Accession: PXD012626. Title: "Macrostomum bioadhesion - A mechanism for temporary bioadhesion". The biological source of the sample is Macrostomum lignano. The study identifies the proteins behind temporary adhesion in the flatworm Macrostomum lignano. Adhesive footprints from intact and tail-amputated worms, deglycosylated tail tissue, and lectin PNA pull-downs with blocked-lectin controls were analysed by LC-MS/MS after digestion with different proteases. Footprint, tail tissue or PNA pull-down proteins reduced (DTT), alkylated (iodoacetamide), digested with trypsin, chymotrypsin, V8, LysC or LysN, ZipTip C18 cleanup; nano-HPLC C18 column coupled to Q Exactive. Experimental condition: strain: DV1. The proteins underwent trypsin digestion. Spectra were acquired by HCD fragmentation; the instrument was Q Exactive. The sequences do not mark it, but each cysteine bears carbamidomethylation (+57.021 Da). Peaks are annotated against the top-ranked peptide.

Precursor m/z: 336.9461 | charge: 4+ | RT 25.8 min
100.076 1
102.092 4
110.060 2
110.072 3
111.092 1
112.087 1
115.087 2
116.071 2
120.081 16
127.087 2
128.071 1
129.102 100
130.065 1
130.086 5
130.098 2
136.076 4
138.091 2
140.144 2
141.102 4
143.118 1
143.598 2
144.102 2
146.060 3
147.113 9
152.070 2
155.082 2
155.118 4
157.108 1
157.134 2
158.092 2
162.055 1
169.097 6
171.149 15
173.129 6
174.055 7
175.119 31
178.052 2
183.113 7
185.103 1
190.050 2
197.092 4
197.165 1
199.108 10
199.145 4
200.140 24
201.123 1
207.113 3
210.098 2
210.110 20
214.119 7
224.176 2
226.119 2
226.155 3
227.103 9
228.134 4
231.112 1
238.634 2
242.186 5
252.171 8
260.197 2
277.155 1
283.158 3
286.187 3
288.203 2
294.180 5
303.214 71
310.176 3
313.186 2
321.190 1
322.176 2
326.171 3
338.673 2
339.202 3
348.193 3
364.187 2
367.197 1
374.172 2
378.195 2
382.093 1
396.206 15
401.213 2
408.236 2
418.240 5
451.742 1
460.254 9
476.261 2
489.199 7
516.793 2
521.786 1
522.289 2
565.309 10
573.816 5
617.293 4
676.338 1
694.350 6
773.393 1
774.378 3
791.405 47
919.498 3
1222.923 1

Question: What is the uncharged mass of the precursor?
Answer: By the relation M = (m/z − 1.00728) × 4, M is 1343.755 Da.

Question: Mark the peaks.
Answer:
175.12: y1 +R
303.21: y2 +K
418.24: y3 +D
565.31: y4 +F
283.16: y4²⁺
694.35: y5 +E
791.41: y6 +P
396.21: y6²⁺
919.50: y7 +K
460.25: y7²⁺
516.79: y8²⁺ +L
573.82: y9²⁺ +N
199.15: b2 +VV
313.19: b3 +N
521.79: b9²⁺
157.11: y1-H2O
158.09: y1-NH3
286.19: y2-NH3
143.60: y2-NH3²⁺
401.21: y3-NH3
676.34: y5-H2O
338.67: y5-H2O²⁺
773.39: y6-H2O
774.38: y6-NH3
451.74: y7-NH3²⁺
171.15: a2
199.11: internal PE-CO
200.14: internal NL-CO
214.12: internal VN
226.16: internal KP
227.10: internal PE
228.13: internal NL
242.19: internal LK
374.17: internal PEF
489.20: internal PEFD
617.29: internal PEFDK
112.09: immonium R-NH3
120.08: immonium F
522.29: b9²⁺ 13C

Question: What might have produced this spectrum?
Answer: VVNLKPEFDKR - very high, 99%

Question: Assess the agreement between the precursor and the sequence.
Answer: A theoretical m/z of 336.9463 puts the error at -0.6 ppm.

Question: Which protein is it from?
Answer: Uncharacterized protein (BOX15_Mlig004483g1, A0A267ELJ2), residues 51 to 61 (other genes whose proteins hold it: 1).